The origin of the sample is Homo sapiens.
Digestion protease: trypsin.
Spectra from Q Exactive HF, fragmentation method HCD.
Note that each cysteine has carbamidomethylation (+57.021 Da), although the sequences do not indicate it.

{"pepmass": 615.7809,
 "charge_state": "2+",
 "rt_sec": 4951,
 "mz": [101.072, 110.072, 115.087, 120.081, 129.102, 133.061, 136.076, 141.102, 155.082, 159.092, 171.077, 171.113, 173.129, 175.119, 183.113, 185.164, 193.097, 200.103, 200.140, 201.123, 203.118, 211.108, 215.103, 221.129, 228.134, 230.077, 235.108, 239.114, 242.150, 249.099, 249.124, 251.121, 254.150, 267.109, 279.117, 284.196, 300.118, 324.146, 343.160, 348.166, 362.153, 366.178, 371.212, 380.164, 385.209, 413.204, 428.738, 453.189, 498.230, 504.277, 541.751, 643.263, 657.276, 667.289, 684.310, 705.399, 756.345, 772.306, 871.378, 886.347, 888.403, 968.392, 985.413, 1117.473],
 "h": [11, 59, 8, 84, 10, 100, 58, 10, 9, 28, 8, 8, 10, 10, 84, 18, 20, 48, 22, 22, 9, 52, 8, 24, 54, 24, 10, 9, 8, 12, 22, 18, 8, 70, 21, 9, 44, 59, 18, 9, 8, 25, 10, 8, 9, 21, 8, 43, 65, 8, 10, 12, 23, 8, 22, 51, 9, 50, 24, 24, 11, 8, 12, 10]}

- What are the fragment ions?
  [(133.061, "y1"), (498.230, "y4"), (684.310, "y5"), (888.403, "y7"), (1117.473, "y9"), (228.134, "b2"), (343.160, "b3"), (215.103, "y2-NH3"), (667.289, "y5-NH3"), (871.378, "y7-NH3"), (985.413, "y8-H2O"), (211.108, "b2-NH3"), (200.140, "a2"), (348.166, "HEV-H2O internal"), (366.178, "HEV internal"), (453.189, "WHE internal"), (110.072, "immonium H"), (120.081, "immonium F"), (159.092, "immonium W")]

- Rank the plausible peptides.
  LNDGFWHEVN
Confidence: very high
Not ruled out: none in contention

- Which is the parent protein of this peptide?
  Contactin-associated protein 1 (CNTNAP1, P78357), residues 439 to 448.

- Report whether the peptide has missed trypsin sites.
  No missed sites.

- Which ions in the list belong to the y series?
  y1, y4, y5, y7 and y9.

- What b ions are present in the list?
  b2 and b3.